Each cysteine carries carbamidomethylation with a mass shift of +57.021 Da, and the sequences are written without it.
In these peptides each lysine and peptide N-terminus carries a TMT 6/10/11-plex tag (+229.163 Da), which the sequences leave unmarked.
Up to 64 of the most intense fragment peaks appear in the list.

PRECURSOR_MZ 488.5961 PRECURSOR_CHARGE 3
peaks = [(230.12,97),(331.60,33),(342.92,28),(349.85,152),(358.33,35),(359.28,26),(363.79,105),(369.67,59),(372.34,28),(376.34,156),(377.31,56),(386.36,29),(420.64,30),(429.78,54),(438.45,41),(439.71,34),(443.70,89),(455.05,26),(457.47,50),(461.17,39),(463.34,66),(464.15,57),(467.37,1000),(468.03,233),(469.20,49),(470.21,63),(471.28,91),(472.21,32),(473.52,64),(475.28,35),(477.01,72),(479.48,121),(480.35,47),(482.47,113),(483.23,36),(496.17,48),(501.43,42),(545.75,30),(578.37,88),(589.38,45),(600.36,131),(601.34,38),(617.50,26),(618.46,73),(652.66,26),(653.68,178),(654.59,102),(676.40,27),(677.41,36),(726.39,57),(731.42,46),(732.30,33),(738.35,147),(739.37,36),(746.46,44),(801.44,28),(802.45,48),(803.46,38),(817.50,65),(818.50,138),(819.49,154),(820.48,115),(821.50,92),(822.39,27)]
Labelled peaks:
* 376.34 = y1
* 463.34 = y2
* 578.37 = y3
* 738.35 = y4
* 589.38 = b3
* 726.39 = b4
* 363.79 = b4++
* 443.70 = b5++
* 377.31 = y1 13C
* 739.37 = y4 13C
Likeliest peptide: LM(ox)VHCDSK
Match confidence: firm
PTMs: oxidation on M2 | Formula: C56[13C]8H108N14[15N]2O18S2 | Precursor error: -0.9 ppm | Matched intensity: 16% | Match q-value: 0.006 | Protein's organism: Homo sapiens | Neutral mass: 1462.766 Da | Order not shown by the fragments: L1-V3

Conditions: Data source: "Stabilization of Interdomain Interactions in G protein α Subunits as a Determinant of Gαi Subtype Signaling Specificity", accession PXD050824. Source species: Homo sapiens. Enzyme used for proteolysis: trypsin. MS2 spectra: CID, acquired on Orbitrap Fusion. Expect fragment mass errors of up to 0.5 m/z.